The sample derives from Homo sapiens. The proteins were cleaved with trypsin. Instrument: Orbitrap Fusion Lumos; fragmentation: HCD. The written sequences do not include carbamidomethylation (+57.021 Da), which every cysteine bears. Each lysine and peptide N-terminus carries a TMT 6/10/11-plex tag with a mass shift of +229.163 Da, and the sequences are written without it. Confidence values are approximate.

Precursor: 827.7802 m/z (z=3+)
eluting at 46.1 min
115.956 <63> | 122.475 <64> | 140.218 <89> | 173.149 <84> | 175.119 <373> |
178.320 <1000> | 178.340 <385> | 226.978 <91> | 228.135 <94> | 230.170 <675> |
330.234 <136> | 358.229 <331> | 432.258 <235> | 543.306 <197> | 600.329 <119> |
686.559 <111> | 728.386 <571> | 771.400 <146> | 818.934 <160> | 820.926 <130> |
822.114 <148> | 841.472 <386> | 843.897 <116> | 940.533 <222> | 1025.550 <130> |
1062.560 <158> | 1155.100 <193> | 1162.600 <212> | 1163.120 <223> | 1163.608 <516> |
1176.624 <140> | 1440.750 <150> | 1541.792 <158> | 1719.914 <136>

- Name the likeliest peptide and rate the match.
  QGQGQLVTCSGAFKEGSLR
Estimated confidence: 0.99
Other possibilities: nothing close

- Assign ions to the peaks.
  y1: 175.12
y4: 432.26
y11: 1440.75
y12: 1541.79
y12^2: 771.40
y13^2: 820.93
y18^2: 1062.56
b1: 358.23
b3: 543.31
b4: 600.33
b5: 728.39
b6: 841.47
b7: 940.53
b15^2: 1025.55
a1: 330.23
precursor-NH3^3: 822.11
cleaved tag: 230.17